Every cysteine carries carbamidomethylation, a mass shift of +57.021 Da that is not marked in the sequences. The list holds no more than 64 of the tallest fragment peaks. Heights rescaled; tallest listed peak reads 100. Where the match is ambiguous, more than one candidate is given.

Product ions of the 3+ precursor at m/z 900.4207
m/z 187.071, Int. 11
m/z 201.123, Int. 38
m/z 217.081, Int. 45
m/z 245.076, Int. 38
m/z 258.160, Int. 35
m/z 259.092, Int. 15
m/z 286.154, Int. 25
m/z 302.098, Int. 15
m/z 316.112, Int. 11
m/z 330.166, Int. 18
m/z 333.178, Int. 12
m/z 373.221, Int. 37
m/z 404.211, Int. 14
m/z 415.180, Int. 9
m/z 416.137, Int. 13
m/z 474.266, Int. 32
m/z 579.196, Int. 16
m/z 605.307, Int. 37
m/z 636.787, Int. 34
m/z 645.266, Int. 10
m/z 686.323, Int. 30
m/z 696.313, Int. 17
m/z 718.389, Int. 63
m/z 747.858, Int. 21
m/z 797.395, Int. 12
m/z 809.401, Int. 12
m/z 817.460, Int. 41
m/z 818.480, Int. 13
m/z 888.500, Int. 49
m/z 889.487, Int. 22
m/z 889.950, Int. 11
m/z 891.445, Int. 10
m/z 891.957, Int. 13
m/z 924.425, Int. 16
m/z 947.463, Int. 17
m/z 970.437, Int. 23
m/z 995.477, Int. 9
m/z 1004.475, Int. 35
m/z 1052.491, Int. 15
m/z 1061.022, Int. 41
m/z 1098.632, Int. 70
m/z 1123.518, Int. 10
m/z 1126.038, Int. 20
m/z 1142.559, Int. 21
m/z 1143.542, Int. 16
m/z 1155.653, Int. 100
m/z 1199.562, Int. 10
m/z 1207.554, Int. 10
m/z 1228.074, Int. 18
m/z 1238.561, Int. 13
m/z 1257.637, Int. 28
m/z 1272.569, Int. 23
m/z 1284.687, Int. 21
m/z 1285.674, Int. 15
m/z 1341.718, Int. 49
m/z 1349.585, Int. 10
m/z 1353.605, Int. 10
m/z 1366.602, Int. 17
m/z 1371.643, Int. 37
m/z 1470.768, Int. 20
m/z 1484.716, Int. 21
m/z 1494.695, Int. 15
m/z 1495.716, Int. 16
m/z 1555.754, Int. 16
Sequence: DEGNYLDDALVKQDAQDLYEAGEK (fairly confident)
Modifications: none
Molecular formula: C115H175N29O46
Calculated monoisotopic mass: 2698.2246 Da
Precursor mass error: +5.8 ppm
Share of listed intensity explained: 30%
Bonds covered: 16 of 23
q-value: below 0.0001
Assigned peaks:
  217.081 a2+
  245.076 b2+
  302.098 b3+
  333.178 y3+
  404.211 y4+
  415.180 internal LDDA
  416.137 b4+
  579.196 b5+
  696.313 y6+
  747.858 y13++
  797.395 y14++
  809.401 y7+
  924.425 y8+
  995.477 y18-H2O++
  1004.475 y18++
  1052.491 y9+
  1061.022 y19++
  1123.518 y10+
  1142.559 y20++
  1199.562 y21++
  1228.074 y22++
  1238.561 y11+
  1349.585 y12-NH3+
  1366.602 y12+
  1494.695 y13+
Apparently also in the isolation window: SLEEGEGPIAVIMTPTR (2+), giving b2+ 201.123, b3+ 330.166, y4+ 474.266, y5+ 605.307, b6+ 645.266, y6+ 718.389, y7+ 817.460, y10+ 1098.632, y11+ 1155.653, y12+ 1284.687, y13+ 1341.718

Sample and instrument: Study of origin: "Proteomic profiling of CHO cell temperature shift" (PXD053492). Source species: Cricetulus griseus. Sample conditions: strain: CHO-K1 (monoclonal antibody producing); material: cells; medium: SFM-II; treatment: 37 °C (no shift). Protease for the digest: trypsin. Tandem mass spectra were obtained on Orbitrap Eclipse by means of HCD fragmentation.